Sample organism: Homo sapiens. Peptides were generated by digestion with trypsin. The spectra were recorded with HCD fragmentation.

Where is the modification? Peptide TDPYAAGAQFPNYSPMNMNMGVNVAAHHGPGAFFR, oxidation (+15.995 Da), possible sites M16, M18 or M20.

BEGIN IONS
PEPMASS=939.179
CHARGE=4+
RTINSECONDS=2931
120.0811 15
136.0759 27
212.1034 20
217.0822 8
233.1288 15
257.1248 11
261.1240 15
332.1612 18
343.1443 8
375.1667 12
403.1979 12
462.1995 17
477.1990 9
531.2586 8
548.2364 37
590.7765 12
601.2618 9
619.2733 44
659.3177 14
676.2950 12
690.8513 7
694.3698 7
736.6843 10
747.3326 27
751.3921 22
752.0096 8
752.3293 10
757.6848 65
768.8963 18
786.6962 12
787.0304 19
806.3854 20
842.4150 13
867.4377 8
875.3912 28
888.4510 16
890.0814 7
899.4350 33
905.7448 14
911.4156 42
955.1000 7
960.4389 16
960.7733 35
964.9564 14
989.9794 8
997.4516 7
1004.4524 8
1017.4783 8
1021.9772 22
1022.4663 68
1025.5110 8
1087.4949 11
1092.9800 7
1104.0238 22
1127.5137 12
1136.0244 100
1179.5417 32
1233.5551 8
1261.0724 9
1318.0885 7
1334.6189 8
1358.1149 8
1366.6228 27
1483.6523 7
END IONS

TDPYAAGAQFPNYSPMNMNM[Oxidation]GVNVAAHHGPGAFFR, modified at M20. There is a fit between y16++ at 842.4150 and y17++ at 899.4350 and M20, and none between y16++ at 842.4150 and y17++ at 899.4350 and M18. Take y17++ at 899.4350, y18++ at 964.9564 and y19++ at 1021.9772: this evidence fits M20 and not M16.

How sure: 99%
Assignments:
y6: 694.3698
y7: 751.3921
y8: 888.4510
y9: 1025.5110
y13++: 690.8513
y15++: 768.8963
y16++: 842.4150
y17++: 899.4350
y18++: 964.9564
y19++: 1021.9772
y20++: 1087.4949
y21++: 1136.0244
y21+++: 757.6848
y22++: 1179.5417
y22+++: 786.6962
y23++: 1261.0724
y24++: 1318.0885
y25++: 1366.6228
y25+++: 911.4156
y26+++: 960.4389
b2: 217.0822
b4: 477.1990
b5: 548.2364
b6: 619.2733
b7: 676.2950
b8: 747.3326
b9: 875.3912
b10: 1022.4663
b12: 1233.5551
b14: 1483.6523
y17-CH4SO++: 867.4377
y19-CH4SO++: 989.9794
y21-CH4SO++: 1104.0238
y21-NH3++: 1127.5137
y25-CH4SO++: 1334.6189
y25-NH3++: 1358.1149
b6-H2O: 601.2618
b10-H2O: 1004.4524
internal-PN: 212.1034
internal-PY-CO: 233.1288
internal-GAQ: 257.1248
internal-PY: 261.1240
internal-PYA: 332.1612
internal-PMN: 343.1443
internal-PNY: 375.1667
internal-PYAA: 403.1979
internal-PNYS: 462.1995
internal-PYAAGA: 531.2586
immonium F: 120.0811
immonium Y: 136.0759
y22+++ isotope: 787.0304
y26+++ isotope: 960.7733